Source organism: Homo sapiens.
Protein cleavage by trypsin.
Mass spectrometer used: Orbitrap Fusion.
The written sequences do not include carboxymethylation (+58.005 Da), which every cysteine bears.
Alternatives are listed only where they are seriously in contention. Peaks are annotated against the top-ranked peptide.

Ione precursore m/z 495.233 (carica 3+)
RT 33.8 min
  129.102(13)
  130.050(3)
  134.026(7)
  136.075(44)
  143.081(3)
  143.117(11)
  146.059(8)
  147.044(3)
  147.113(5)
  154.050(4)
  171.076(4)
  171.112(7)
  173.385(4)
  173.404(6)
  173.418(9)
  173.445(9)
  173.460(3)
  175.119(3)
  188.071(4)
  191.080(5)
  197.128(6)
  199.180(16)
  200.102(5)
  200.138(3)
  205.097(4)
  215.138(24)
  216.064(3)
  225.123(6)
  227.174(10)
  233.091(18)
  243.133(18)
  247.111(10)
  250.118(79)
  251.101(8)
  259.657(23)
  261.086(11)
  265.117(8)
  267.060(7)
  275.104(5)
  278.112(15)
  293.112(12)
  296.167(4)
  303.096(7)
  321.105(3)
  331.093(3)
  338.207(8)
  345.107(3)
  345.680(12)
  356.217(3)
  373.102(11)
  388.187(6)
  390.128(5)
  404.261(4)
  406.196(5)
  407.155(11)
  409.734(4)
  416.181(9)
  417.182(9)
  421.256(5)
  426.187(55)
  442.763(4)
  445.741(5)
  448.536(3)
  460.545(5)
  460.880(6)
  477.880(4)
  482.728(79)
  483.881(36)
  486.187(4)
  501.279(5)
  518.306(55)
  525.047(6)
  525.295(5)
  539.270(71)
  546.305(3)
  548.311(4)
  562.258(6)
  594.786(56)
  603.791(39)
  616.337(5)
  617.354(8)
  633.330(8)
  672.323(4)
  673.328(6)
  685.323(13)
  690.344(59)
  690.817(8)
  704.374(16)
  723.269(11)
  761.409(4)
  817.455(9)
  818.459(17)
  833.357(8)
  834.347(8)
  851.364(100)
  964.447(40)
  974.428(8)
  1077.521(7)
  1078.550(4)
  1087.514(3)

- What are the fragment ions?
  129.102 y1-H2O, 136.075 imm. Y, 147.113 y1, 199.180 int LL-CO, 215.138 int EL-CO, 225.123 int EL-H2O, 227.174 int LL, 243.133 int EL, 247.111 int LC-CO, 250.118 a2, 259.657 y4++, 261.086 b2-NH3, 265.117 int YE-CO, 275.104 int LC, 278.112 b2, 293.112 int YE, 338.207 int ELL-H2O, 345.680 y6++, 356.217 int ELL, 388.187 int LLC, 390.128 b3-NH3, 404.261 y3, 406.196 int YEL, 407.155 b3, 417.182 y7-H2O++, 426.187 y7++, 482.728 y8++, 501.279 y4-NH3, 518.306 y4, 539.270 y9++, 594.786 y10-H2O++, 603.791 y10++, 633.330 b5, 673.328 y6-NH3, 685.323 y11++, 690.344 y6, 833.357 b7-H2O, 851.364 b7, 964.447 y8

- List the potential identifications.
  1) NYELLCGDNTRK (secure)

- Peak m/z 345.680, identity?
  That's y6++ at m/z 345.680, in other words the last 6 residues (GDNTRK), charge 2+.